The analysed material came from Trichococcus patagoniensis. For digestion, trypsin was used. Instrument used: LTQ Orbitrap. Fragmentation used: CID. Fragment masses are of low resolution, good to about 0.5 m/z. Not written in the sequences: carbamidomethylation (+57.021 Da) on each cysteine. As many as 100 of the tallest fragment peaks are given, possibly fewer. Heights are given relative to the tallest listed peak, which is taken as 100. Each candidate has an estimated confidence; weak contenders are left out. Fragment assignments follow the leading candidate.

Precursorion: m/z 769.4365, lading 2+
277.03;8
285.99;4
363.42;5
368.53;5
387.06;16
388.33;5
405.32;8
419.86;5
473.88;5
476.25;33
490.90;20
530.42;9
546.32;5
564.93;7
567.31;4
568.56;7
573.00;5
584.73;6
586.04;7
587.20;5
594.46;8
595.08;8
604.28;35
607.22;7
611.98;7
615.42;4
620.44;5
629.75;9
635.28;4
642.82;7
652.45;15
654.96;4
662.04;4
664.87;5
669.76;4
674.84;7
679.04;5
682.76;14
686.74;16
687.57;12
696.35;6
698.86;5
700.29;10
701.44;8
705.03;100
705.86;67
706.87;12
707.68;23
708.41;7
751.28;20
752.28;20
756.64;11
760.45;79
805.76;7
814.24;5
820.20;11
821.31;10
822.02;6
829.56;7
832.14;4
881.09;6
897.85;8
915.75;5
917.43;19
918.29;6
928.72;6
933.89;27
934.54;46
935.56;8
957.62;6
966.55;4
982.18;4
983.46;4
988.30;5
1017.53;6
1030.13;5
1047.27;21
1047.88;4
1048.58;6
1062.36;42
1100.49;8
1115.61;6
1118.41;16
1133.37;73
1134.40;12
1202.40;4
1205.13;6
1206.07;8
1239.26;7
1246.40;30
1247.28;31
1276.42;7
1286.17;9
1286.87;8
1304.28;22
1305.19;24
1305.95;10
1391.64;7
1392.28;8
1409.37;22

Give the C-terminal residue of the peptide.
Residue: lysine (K).

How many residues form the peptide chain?
14 amino acid residues.

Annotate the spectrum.
y5 = 490.90 | y8 = 820.20 | y9 = 934.54 | y10 = 1062.36 | y11 = 1133.37 | y12 = 1246.40 | y13 = 1409.37 | y13++ = 705.03 | b4 = 476.25 | b5 = 604.28 | b9 = 1047.27 | b10 = 1118.41 | b12 = 1304.28 | b3-H2O = 387.06 | b5-H2O = 586.04 | b6-H2O = 700.29 | b7-NH3 = 814.24 | b10-H2O = 1100.49 | prec-H2O++ = 760.45 | y9 M+1 = 935.56 | y11 M+1 = 1134.40

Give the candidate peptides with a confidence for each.
  KYIAKNLSEASVSK (0.99)

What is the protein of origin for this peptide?
Small ribosomal subunit protein uS3 (rpsC, A0A2T5IP89), residues 40 to 53.

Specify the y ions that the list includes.
y5, y8, y9, y10, y11, y12 and y13.

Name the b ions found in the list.
b4, b5, b9, b10 and b12.